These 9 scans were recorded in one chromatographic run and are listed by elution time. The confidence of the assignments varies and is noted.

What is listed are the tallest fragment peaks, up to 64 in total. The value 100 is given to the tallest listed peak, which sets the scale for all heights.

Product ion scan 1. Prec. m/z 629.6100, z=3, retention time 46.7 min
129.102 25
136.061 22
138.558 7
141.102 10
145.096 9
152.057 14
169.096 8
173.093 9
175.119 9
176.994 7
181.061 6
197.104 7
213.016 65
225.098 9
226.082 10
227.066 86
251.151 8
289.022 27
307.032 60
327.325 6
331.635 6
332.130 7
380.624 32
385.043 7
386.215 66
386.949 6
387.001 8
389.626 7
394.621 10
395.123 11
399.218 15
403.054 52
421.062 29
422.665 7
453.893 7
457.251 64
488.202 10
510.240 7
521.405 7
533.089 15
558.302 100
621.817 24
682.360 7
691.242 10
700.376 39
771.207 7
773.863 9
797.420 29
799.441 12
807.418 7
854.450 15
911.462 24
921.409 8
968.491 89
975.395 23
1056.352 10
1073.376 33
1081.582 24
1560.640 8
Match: QNS[+79.9663]GDSHLGGGPAATAGGPR
Reliability: 60%
Not ruled out: QNSGDS[+79.9663]HLGGGPAATAGGPR, probability 40%
Fragment annotation under the best match: 141.10 is int PA-CO | 145.10 is int AT-CO | 169.10 is int PA | 173.09 is int AT | 175.12 is y1 | 225.10 is b2-H2O | 226.08 is b2-NH3 | 251.15 is int HL | 386.22 is y4 | 394.62 is b7-H2O++ | 399.22 is y9++ | 457.25 is y5 | 558.30 is y6 | 682.36 is y8-H2O | 700.38 is y8 | 773.86 is y18-H3PO4++ | 797.42 is y9 | 854.45 is y10 | 911.46 is y11 | 968.49 is y12 | 1073.38 is b11-NH3 | 1081.58 is y13

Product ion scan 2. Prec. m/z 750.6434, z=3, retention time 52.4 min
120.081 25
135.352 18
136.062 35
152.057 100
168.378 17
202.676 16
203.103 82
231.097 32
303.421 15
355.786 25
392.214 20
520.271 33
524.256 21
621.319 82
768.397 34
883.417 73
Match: TEGTAHSSNTS[+79.9663]DVDFTGASSAK
Reliability: 25%
Not ruled out: TEGTAHSS[+79.9663]NTSDVDFTGASSAK, probability 20%; TEGTAHS[+79.9663]SNTSDVDFTGASSAK, probability 20%; TEGTAHSSNT[+79.9663]SDVDFTGASSAK, probability 15%; none of these, probability 20%
Fragment annotation under the best match: 120.08 is imm. F | 203.10 is a2 | 231.10 is b2 | 392.21 is y4 | 520.27 is y6 | 621.32 is y7 | 768.40 is y8 | 883.42 is y9

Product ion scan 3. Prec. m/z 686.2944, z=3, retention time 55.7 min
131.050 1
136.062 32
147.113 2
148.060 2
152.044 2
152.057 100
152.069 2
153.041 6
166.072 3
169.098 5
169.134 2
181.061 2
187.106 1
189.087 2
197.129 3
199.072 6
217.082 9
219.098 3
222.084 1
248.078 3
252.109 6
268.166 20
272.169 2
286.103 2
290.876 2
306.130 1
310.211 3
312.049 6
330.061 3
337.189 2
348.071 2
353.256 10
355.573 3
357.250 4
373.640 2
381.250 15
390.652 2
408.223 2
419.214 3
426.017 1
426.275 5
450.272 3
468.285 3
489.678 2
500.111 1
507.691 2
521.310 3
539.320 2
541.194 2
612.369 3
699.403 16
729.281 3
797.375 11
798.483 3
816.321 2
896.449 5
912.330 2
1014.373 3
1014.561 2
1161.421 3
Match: NHSDSSTSESEVSSVS[+79.9663]PLK
Reliability: 95%
Fragment annotation: 147.11 is y1 | 252.11 is b2 | 357.25 is y3 | 426.28 is y4-H3PO4 | 507.69 is b10-H2O++ | 541.19 is b5 | 612.37 is y6-H3PO4 | 699.40 is y7-H3PO4 | 729.28 is b7 | 797.38 is y7 | 816.32 is b8 | 896.45 is y8 | 1014.37 is b10-H2O | 1161.42 is b11

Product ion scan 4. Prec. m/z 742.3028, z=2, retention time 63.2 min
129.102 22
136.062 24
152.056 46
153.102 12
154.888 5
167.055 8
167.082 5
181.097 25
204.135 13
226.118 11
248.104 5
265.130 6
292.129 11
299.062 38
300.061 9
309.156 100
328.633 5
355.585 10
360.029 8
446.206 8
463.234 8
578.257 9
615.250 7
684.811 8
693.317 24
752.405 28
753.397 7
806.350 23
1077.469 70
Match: T[+79.9663]PQPSSPMDQMGK
Reliability: 99%
Fragment annotation: 129.10 is y1-H2O | 181.10 is b2-H3PO4 | 204.14 is y2 | 226.12 is int PQ | 309.16 is b3-H3PO4 | 446.21 is y4-NH3 | 463.23 is y4 | 578.26 is y5 | 693.32 is prec-H3PO4++ | 806.35 is y7 | 1077.47 is y10

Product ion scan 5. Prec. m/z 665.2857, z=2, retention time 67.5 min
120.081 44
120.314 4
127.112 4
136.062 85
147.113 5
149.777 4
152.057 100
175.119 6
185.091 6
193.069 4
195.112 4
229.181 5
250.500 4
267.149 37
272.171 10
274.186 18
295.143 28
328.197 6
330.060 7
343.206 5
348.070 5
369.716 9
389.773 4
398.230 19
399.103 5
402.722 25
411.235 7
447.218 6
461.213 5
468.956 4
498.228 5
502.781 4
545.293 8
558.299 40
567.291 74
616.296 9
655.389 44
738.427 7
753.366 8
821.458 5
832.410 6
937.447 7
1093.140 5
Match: FFTT[+79.9663]PSKS[+79.9663]VR
Reliability: 65%
Not ruled out: FFT[+79.9663]TPSKS[+79.9663]VR, probability 15%; FFTT[+79.9663]PS[+79.9663]KSVR, probability 15%
Fragment annotation under the best match: 120.08 is imm. F | 175.12 is y1 | 267.15 is a2 | 274.19 is y2 | 295.14 is b2 | 328.20 is y6-H3PO4++ | 343.21 is y3-H3PO4 | 616.30 is prec-H3PO4++ | 655.39 is y6-H3PO4 | 753.37 is y6 | 937.45 is y8-H3PO4

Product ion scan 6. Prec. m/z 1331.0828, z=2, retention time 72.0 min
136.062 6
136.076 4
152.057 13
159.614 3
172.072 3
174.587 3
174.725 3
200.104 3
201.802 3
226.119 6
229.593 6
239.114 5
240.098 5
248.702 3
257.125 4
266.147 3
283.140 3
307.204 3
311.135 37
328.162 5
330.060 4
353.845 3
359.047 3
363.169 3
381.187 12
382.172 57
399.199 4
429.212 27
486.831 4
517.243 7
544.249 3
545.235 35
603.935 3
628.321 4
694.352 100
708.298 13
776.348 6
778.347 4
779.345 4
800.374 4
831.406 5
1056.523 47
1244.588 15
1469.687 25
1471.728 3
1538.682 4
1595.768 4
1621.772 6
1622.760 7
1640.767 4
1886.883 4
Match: QQAAYYAQTS[+79.9663]PQGMPQHPPAPQGQ
Reliability: 75%
Not ruled out: QQAAYYAQT[+79.9663]SPQGMPQHPPAPQGQ, probability 15%
Fragment annotation under the best match: 136.08 is imm. Y | 200.10 is int QA | 226.12 is int PQ | 239.11 is b2-H2O | 240.10 is b2-NH3 | 257.13 is b2 | 283.14 is int PQG | 311.14 is b3-NH3 | 328.16 is b3 | 363.17 is int YAQ | 381.19 is b4-H2O | 382.17 is b4-NH3 | 399.20 is b4 | 429.21 is y4 | 544.25 is b5-H2O | 545.24 is b5-NH3 | 628.32 is int PQHPPA | 694.35 is y7 | 708.30 is b6-NH3 | 778.35 is b7-H2O | 831.41 is y8 | 1056.52 is y10 | 1244.59 is y12 | 1469.69 is y14

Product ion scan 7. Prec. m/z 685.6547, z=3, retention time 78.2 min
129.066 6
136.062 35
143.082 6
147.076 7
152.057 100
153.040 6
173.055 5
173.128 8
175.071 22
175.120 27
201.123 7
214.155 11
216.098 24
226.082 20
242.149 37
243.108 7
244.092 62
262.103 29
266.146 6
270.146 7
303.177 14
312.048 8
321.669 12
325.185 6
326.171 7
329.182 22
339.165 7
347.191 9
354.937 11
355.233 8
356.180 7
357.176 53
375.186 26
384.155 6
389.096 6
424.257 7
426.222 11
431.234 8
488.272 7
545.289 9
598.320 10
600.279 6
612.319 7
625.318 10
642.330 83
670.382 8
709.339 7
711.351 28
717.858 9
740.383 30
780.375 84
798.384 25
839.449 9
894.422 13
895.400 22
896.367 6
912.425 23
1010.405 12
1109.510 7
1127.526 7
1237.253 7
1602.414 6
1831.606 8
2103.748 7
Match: SSSLIQLTSQNSS[+79.9663]PNQQR
Reliability: 99%
Fragment annotation: 147.08 is a2 | 173.13 is int SL-CO | 175.07 is b2 | 175.12 is y1 | 201.12 is int SL | 214.16 is int IQ-CO | 216.10 is int SQ | 242.15 is int IQ | 243.11 is int QN | 244.09 is b3-H2O | 262.10 is b3 | 303.18 is y2 | 321.67 is y5++ | 347.19 is a4 | 355.23 is int LIQ | 356.18 is y6-H3PO4++ | 357.18 is b4-H2O | 375.19 is b4 | 431.23 is y3 | 488.27 is b5 | 598.32 is b6-H2O | 642.33 is y5 | 711.35 is y6-H3PO4 | 798.38 is y7-H3PO4 | 896.37 is y7 | 912.43 is y8-H3PO4 | 1010.41 is y8 | 1127.53 is y10-H3PO4

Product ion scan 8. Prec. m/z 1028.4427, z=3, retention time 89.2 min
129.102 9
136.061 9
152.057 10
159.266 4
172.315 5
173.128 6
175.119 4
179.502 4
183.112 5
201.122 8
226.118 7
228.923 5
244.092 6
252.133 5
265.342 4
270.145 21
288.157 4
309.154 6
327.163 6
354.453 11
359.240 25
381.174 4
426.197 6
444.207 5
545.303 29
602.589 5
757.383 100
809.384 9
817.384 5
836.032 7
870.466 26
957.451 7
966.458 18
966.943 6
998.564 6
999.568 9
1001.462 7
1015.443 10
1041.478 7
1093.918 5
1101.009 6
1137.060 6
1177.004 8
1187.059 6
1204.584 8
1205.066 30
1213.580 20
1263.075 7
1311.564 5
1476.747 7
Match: LSSSSPGATVS[+79.9663]PS[+79.9663]SSDAEYDKLPDADLAR
Reliability: 20%
Not ruled out: LSSSSPGATVS[+79.9663]PSS[+79.9663]SDAEYDKLPDADLAR, probability 20%; LSSSSPGATVS[+79.9663]PSSS[+79.9663]DAEYDKLPDADLAR, probability 20%; none of these, probability 40%
Fragment annotation under the best match: 173.13 is a2 | 175.12 is y1 | 183.11 is b2-H2O | 201.12 is b2 | 226.12 is int PGA | 270.15 is b3-H2O | 288.16 is b3 | 359.24 is y3 | 444.21 is b5-H2O | 545.30 is y5 | 757.38 is y7 | 870.47 is y8 | 966.46 is y18-H3PO4++ | 998.56 is y9 | 1015.44 is y18++ | 1311.56 is y24++ | 1476.75 is y13

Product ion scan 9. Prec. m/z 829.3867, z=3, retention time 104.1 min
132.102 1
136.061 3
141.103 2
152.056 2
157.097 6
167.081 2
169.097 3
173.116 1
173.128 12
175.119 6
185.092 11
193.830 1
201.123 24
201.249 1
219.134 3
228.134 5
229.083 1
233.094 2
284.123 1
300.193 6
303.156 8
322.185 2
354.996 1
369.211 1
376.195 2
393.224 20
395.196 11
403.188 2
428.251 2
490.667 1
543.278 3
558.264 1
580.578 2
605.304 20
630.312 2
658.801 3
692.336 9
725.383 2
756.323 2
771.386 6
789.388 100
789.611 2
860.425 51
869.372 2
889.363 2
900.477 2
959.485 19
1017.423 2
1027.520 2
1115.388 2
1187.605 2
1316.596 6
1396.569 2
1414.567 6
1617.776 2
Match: SLVQDSLS[+79.9663]TNSSDLVAPSPDAFR
Reliability: 40%
Not ruled out: SLVQDSLSTNS[+79.9663]SDLVAPSPDAFR, probability 25%; SLVQDSLST[+79.9663]NSSDLVAPSPDAFR, probability 20%; SLVQDSLSTNSS[+79.9663]DLVAPSPDAFR, probability 10%
Fragment annotation under the best match: 141.10 is int AP-CO | 157.10 is int PS-CO | 167.08 is int PS-H2O | 169.10 is int AP | 173.13 is a2 | 175.12 is y1 | 185.09 is int PS | 201.12 is b2 | 228.13 is int VQ | 284.12 is int PDA | 300.19 is b3 | 303.16 is y5++ | 322.19 is y2 | 376.20 is y3-NH3 | 393.22 is y3 | 395.20 is y7++ | 428.25 is b4 | 543.28 is b5 | 605.30 is y5 | 630.31 is b6 | 692.34 is y6 | 725.38 is b7-H2O | 789.39 is y7 | 860.43 is y8 | 959.49 is y9 | 1187.61 is y11 | 1316.60 is b13-H3PO4 | 1396.57 is b13-H2O | 1414.57 is b13

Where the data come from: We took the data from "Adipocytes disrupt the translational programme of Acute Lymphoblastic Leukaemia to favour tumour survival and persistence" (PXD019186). Material from Homo sapiens was analysed. The study asks how bone marrow adipocytes change the signalling of acute lymphoblastic leukaemia cells. Nalm-6 cells were co-cultured with 3T3-L1 adipocytes or pre-adipocytes for 24 or 72 h, then profiled by label-free phosphoproteomics. There were two biological replicates per condition, each injected twice. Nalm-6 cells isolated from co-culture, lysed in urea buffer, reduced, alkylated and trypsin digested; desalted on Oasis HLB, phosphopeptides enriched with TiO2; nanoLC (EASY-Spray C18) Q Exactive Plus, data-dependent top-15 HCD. Conditions of this sample: strain: Nalm-6; material: leukaemia cells isolated from co-culture; health: acute lymphoblastic leukaemia; medium: RPMI 1640 with 10% FBS; extract: phosphopeptides (TiO2 enrichment). The sample was digested using trypsin. Fragmented using HCD.